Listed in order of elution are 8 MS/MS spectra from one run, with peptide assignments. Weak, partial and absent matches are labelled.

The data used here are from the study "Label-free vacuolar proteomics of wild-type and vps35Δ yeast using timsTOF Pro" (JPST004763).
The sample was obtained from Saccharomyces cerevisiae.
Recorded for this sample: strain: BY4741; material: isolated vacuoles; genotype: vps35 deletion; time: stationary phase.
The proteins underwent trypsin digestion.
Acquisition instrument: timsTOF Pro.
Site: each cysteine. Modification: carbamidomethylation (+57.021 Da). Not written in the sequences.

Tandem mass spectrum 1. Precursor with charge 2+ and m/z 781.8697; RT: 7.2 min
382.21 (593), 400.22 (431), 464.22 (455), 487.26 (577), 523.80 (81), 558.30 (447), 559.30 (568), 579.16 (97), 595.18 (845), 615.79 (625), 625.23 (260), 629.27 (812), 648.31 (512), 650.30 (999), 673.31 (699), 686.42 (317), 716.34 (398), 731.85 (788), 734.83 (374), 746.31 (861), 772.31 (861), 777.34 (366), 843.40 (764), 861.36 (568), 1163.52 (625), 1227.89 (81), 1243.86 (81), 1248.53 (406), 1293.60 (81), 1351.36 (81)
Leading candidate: TTIDNTSQSGASPQR
Reliability: 0.60
Fragment ions: y3 at 400.22, y4 at 487.26, y5 at 558.30, b12 at 1163.52, b6-NH3 at 629.27, b8-H2O at 843.40

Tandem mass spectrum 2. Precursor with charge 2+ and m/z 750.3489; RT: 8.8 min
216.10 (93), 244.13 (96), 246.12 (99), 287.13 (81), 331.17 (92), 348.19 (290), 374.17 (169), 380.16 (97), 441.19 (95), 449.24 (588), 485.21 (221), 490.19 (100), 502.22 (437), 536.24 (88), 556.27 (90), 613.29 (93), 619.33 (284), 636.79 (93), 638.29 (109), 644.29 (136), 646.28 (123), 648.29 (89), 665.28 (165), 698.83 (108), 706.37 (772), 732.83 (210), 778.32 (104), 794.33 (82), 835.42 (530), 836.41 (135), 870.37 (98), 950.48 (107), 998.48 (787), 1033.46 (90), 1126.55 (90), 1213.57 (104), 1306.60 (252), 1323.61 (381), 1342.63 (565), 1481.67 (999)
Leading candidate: GTQSQYESGLTSNK
Reliability: 0.99
Theoretical neutral mass: 1498.6900 Da
Source protein: Centromere-binding protein 1 (CBF1, P17106)
Taxon: Saccharomyces cerevisiae
Fragment ions: y3 at 348.19, y4 at 449.24, y6 at 619.33, y7 at 706.37, y8 at 835.42, y9 at 998.48, y10 at 1126.55, y11 at 1213.57, b3 at 287.13, b4 at 374.17, b5 at 502.22, b6 at 665.28, b7 at 794.33, y2-NH3 at 244.13, y12-H2O at 1323.61, b10-H2O at 1033.46

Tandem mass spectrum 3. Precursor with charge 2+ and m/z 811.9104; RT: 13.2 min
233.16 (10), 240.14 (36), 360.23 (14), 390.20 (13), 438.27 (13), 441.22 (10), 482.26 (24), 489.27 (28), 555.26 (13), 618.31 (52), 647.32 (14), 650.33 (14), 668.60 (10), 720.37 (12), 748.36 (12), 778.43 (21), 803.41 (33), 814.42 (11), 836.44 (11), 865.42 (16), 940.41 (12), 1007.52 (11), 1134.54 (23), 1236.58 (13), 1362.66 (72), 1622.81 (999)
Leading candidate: FIEVETEKEELEK
Reliability: 0.90
Theoretical neutral mass: 1621.8087 Da
Source protein: 25S rRNA (adenine(645)-N(1))-methyltransferase (RRP8, P38961)
Taxon: Saccharomyces cerevisiae
Fragment ions: y5 at 647.32, y9 at 1134.54, y11 at 1362.66, b3 at 390.20, b4 at 489.27, b5 at 618.31, a2 at 233.16, prec-NH3++ at 803.41, prec at 1622.81

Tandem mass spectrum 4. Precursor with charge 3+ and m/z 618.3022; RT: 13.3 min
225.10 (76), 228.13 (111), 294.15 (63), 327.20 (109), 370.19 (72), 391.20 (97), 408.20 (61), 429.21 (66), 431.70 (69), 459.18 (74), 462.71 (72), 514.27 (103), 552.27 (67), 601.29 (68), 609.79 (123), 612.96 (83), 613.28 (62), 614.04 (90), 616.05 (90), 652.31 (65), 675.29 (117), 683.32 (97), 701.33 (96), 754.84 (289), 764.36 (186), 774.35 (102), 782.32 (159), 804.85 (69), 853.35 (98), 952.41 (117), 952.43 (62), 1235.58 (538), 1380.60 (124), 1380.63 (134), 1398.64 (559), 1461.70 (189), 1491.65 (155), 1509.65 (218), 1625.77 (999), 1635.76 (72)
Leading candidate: NIVQYPSVVADDHHMK
Reliability: 0.99
Theoretical neutral mass: 1851.8938 Da
Source protein: Serine/threonine-protein kinase RCK2 (RCK2, P38623)
Taxon: Saccharomyces cerevisiae
Fragment ions: y4 at 552.27, y6 at 782.32, y7 at 853.35, y8 at 952.43, y11 at 1235.58, y12 at 1398.64, y14 at 1625.77, b2 at 228.13, b3 at 327.20, y12-H2O at 1380.63, y13-H2O++ at 754.84, b5-NH3 at 601.29, internal VQY at 391.20

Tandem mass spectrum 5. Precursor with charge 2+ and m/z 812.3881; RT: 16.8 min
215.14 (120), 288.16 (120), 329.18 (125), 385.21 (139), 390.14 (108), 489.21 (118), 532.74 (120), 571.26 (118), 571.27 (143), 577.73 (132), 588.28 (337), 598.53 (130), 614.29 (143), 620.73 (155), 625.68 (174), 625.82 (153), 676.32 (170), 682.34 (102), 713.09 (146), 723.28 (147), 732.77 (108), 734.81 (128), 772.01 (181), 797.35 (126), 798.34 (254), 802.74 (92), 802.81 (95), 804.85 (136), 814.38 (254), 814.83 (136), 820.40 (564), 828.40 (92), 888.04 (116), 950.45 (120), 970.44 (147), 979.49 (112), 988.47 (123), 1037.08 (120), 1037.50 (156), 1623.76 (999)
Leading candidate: CTGAVVSQQWFGGAR
Reliability: 0.60
Fragment ions: b4 at 390.14, b5 at 489.21, b6 at 588.28, y6-NH3 at 676.32, prec at 1623.76

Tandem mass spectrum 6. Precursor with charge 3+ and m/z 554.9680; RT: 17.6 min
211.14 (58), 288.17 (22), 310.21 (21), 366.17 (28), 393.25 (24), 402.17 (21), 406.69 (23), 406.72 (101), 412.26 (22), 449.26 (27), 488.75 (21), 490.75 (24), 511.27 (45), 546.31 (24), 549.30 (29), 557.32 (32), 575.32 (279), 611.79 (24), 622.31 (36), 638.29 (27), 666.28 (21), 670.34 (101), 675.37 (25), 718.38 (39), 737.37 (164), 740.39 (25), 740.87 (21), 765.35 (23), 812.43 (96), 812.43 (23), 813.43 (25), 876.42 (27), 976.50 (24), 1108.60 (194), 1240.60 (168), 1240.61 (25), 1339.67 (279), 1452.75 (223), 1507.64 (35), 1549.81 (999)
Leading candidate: IPIVTYTHYPIMSK
Reliability: 0.90
Theoretical neutral mass: 1661.8851 Da
Source protein: GDP-Man:Man(3)GlcNAc(2)-PP-Dol alpha-1,2-mannosyltransferase (ALG11, P53954)
Taxon: Saccharomyces cerevisiae
Fragment ions: y5 at 575.32, y5++ at 288.17, y8 at 976.50, y8++ at 488.75, y10 at 1240.61, y11 at 1339.67, y11++ at 670.34, y12 at 1452.75, y13 at 1549.81, b2 at 211.14, y5-H2O at 557.32, y10-H2O++ at 611.79, y12-NH3++ at 718.38, prec-NH3+++ at 549.30, internal TYT at 366.17, internal HYPI at 511.27, internal PIVTYT at 675.37

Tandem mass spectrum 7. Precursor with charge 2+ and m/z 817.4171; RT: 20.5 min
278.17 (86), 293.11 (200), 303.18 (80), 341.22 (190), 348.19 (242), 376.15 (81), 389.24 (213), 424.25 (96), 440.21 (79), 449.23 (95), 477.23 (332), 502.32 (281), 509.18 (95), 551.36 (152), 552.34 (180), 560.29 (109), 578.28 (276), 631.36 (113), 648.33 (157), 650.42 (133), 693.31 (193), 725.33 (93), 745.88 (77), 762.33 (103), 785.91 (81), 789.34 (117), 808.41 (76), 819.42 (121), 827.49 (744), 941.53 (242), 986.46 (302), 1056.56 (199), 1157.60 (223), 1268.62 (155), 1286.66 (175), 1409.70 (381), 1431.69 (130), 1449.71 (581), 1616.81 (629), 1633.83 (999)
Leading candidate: ALYETDNPVELLEK
Reliability: 0.99
Theoretical neutral mass: 1632.8247 Da
Source protein: Probable serine/threonine-protein kinase RTK1 (RTK1, Q12100)
Taxon: Saccharomyces cerevisiae
Fragment ions: y3 at 389.24, y4 at 502.32, y5 at 631.36, y7 at 827.49, y8 at 941.53, y9 at 1056.56, y10 at 1157.60, y11 at 1286.66, y12 at 1449.71, b3 at 348.19, b4 at 477.23, b5 at 578.28, b6 at 693.31, y11-H2O at 1268.62, y12-H2O at 1431.69, b7-H2O at 789.34, b9-NH3 at 986.46, prec-H2O++ at 808.41, prec at 1633.83

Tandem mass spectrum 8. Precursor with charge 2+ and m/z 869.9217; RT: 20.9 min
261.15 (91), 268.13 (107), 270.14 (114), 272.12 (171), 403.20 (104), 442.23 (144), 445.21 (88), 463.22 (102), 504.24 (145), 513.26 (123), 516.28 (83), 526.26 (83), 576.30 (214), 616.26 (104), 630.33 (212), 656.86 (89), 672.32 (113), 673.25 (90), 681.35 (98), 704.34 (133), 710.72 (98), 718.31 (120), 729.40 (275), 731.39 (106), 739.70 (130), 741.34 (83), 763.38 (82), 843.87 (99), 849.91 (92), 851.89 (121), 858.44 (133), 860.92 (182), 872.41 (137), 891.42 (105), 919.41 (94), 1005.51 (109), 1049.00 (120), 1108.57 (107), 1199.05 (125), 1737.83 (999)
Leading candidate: QLFDETFEVNLGGNR
Reliability: 0.90
Theoretical neutral mass: 1737.8322 Da
Source protein: Dipeptidyl aminopeptidase A (STE13, P33894)
Taxon: Saccharomyces cerevisiae
Fragment ions: y4 at 403.20, y6 at 630.33, y7 at 729.40, y8 at 858.44, y9 at 1005.51, b4 at 504.24, b5-NH3 at 616.26, prec-H2O++ at 860.92